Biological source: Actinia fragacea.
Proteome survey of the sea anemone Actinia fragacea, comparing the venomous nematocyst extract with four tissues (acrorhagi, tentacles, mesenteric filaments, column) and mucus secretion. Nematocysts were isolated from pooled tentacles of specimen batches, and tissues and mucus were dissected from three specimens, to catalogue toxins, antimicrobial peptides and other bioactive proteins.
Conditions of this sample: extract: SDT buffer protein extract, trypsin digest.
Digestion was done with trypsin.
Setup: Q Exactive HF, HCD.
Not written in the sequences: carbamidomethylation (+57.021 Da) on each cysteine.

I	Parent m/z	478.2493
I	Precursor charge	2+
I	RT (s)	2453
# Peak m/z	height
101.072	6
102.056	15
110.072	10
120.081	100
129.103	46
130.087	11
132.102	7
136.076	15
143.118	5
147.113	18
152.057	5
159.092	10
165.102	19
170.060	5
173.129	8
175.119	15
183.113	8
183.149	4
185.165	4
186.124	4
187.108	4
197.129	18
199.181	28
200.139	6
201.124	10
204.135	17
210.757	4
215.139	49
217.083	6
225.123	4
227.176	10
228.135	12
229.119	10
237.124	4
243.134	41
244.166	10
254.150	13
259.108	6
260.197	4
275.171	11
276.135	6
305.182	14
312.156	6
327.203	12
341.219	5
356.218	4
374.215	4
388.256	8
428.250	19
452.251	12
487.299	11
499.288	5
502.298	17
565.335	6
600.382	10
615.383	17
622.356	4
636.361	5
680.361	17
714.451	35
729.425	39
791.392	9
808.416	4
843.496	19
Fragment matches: {"y1 +K": 147.113, "y2 +G": 204.135, "y3 +T": 305.182, "y4 +F": 452.251, "y5 +I": 565.335, "y6 +D": 680.361, "y7 +Q": 808.416, "b2 +FQ": 276.135, "y1-18": 129.103, "y1-17": 130.087, "y2-18": 186.124, "y2-17": 187.108, "y7-17": 791.392, "b2-17": 259.108, "Q immonium": 101.072, "F immonium": 120.081}
Assignment: FQDIFTGK
Probability: 99%
Runners-up: none in contention
Chemical formula: C45H66N10O13 | Monoisotopic mass: 954.4811 Da | Precursor mass error: +3.1 ppm | Intensity explained: 32% | Bonds covered: 7 of 7 | Source protein: Translationally-controlled tumor protein homolog (LOC116291963, A0A6P8HQX1) | Termini: one end was not made by the enzyme